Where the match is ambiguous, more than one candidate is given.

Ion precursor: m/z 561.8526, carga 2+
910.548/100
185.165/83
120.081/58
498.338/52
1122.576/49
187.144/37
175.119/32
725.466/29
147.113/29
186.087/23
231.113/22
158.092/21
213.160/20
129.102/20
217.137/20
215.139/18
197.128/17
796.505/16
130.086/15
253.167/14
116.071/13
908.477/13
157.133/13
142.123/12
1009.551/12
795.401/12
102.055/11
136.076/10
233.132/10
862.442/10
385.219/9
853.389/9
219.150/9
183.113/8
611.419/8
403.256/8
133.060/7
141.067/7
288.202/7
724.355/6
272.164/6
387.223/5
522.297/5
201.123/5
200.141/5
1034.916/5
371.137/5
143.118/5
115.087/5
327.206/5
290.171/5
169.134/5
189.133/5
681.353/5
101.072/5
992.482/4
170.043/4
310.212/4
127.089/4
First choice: IVNANLPIVR[+14.0157]
P(correct): 70%
Measured neutral mass: 1121.691 Da
Marked peaks:
y1 +R[+14.0157] 189.133
y2 +V 288.202
y4 +PI 498.338
y5 +L 611.419
y6 +N 725.466
y7 +A 796.505
y8 +N 910.548
b2 +IV 213.160
b3 +N 327.206
a2 185.165
internal PIV 310.212

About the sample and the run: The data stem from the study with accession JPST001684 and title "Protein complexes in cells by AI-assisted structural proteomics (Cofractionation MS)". This one is from Bacillus subtilis subsp. subtilis str. 168. B. subtilis 168 cells crosslinked in cell with DSSO or untreated, lysed, native size-exclusion co-fractionation, trypsin digestion, C18 cleanup; label-free LC-MS/MS on Q Exactive HF with Ultimate 3000, 90 min gradient; MaxQuant peak lists. The sample: strain: 168. Digest: trypsin.